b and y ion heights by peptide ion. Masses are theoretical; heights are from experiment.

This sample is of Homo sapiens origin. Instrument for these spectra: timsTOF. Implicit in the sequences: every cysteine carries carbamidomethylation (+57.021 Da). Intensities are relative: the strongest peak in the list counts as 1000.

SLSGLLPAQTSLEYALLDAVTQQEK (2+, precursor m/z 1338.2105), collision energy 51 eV
| 404.214 | 524 | <y3>;
| 532.273 | 397 | <y4>;
| 571.345 | 1000 | <b6>;
| 633.320 | 683 | <y5>;
| 732.389 | 333 | <y6>;
| 803.426 | 643 | <y7>;
| 867.493 | 897 | <b9>;
| 918.453 | 627 | <y8>;
| 968.541 | 730 | <b10>;
| 1031.537 | 563 | <y9>;
| 1144.621 | 341 | <y10>;
| 1531.800 | 460 | <b15>

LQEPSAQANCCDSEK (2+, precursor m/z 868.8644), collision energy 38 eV
| 242.150 | 592 | <b2>;
| 371.193 | 908 | <b3>;
| 478.214 | 987 | <y4>;
| 626.314 | 816 | <b6>;
| 912.319 | 579 | <y7>;
| 983.356 | 1000 | <y8>;
| 1366.536 | 526 | <y12>;
| 1495.579 | 750 | <y13>

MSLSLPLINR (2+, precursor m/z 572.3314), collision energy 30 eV
| 332.164 | 598 | <b3>;
| 402.246 | 1000 | <y3>;
| 612.383 | 710 | <y5>;
| 812.499 | 280 | <y7>;
| 925.583 | 542 | <y8>;
| 1012.615 | 617 | <y9>

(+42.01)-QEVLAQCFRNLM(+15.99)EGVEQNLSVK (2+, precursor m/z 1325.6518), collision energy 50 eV
| 446.297 | 590 | <y4>;
| 560.340 | 496 | <y5>;
| 688.399 | 701 | <y6>;
| 1018.466 | 1000 | <b8>;
| 1288.610 | 410 | <b10>;
| 1476.736 | 342 | <y13>

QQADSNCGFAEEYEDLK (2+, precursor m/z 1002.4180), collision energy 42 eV
| 504.266 | 663 | <y4>;
| 644.263 | 1000 | <b6>;
| 667.330 | 896 | <y5>;
| 796.372 | 384 | <y6>;
| 925.415 | 604 | <y7>;
| 996.452 | 512 | <y8>;
| 1200.542 | 477 | <y10>;
| 1360.573 | 651 | <y11>;
| 1561.647 | 779 | <y13>

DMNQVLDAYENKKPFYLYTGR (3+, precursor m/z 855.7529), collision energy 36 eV
| 247.075 | 510 | <b2>;
| 361.118 | 561 | <b3>;
| 489.176 | 717 | <b4>;
| 572.811 | 576 | <y9^2>;
| 588.245 | 586 | <b5>;
| 609.336 | 379 | <y5>;
| 693.880 | 434 | <y11^2>;
| 701.329 | 252 | <b6>;
| 758.401 | 434 | <y12^2>;
| 772.399 | 434 | <y6>;
| 775.369 | 449 | <b13^2>;
| 816.356 | 247 | <b7>;
| 839.933 | 263 | <y13^2>;
| 875.452 | 465 | <y14^2>;
| 887.393 | 298 | <b8>;
| 932.965 | 465 | <y15^2>;
| 989.507 | 758 | <y16^2>;
| 1016.520 | 1000 | <y8>;
| 1039.041 | 207 | <y17^2>;
| 1103.071 | 237 | <y18^2>;
| 1144.615 | 217 | <y9>;
| 1160.092 | 222 | <y19^2>

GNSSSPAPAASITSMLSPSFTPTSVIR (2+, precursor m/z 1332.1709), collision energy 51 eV
| 672.404 | 421 | <y6>;
| 769.348 | 719 | <b9>;
| 927.417 | 535 | <b11>;
| 1040.501 | 667 | <b12>;
| 1104.605 | 298 | <y10>;
| 1191.637 | 491 | <y11>;
| 1304.721 | 1000 | <y12>